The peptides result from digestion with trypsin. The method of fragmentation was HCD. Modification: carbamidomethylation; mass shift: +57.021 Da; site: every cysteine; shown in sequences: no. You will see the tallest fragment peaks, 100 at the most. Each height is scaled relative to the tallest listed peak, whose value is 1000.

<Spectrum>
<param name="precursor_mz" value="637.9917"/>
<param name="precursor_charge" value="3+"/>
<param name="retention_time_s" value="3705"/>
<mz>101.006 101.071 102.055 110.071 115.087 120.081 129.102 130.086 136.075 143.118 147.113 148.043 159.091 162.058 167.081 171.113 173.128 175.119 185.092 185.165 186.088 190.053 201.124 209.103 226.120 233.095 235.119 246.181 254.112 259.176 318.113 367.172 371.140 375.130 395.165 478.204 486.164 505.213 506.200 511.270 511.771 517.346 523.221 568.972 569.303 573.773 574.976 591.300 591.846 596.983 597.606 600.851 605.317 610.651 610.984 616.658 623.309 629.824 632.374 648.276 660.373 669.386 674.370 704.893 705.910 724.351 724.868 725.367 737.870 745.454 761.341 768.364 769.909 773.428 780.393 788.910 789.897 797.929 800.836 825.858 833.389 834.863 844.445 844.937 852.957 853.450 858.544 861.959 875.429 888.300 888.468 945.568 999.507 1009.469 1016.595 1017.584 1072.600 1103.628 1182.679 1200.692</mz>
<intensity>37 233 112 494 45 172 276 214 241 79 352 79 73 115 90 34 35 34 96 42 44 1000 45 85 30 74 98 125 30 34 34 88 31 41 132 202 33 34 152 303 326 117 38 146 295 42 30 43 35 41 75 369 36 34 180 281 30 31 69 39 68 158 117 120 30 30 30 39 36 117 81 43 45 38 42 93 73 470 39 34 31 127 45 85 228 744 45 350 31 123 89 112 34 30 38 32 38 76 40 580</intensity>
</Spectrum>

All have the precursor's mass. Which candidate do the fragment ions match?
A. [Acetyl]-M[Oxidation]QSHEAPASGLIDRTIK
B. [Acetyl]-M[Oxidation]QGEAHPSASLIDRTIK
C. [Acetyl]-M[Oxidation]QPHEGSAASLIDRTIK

Candidate B: [Acetyl]-M[Oxidation]QGEAHPSASLIDRTIK.

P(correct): 99%
Explained peaks:
* 190.05 = b1
* 853.45 = y16-NH3 2+
* 1200.69 = y11
* 110.07 = imm(H)
* 797.93 = y15 2+
* 600.85 = y11 2+
* 147.11 = y1
* 861.96 = y16 2+
* 616.66 = p-CH4SO 3+
* 129.10 = y1-H2O
* 101.07 = imm(Q)
* 852.96 = y16-H2O 2+
* 130.09 = y1-NH3
* 669.39 = y12 2+
* 395.17 = internal-GEAH
* 704.89 = y13 2+
* 745.45 = y6
* 517.35 = y4
* 162.06 = a1
* 102.06 = imm(E)
* 945.57 = y8
* 235.12 = internal-HP
* 185.09 = internal-PS
* 788.91 = y15-H2O 2+
* 167.08 = internal-PS-H2O
* 209.10 = internal-AH
* 1103.63 = y10
* 632.37 = y5
* 660.37 = y12-H2O 2+
* 858.54 = y7
* 201.12 = internal-SL
* 186.09 = internal-QG
* 375.13 = b3
* 1182.68 = y11-H2O
* 648.28 = b6-CH4SO
* 1016.60 = y9
* 173.13 = internal-SL-CO
* 591.85 = y11-H2O 2+
* 318.11 = b2
* 259.18 = y4 2+
* 486.16 = b4-H2O
* 254.11 = b2-CH4SO
* 574.98 = y16 3+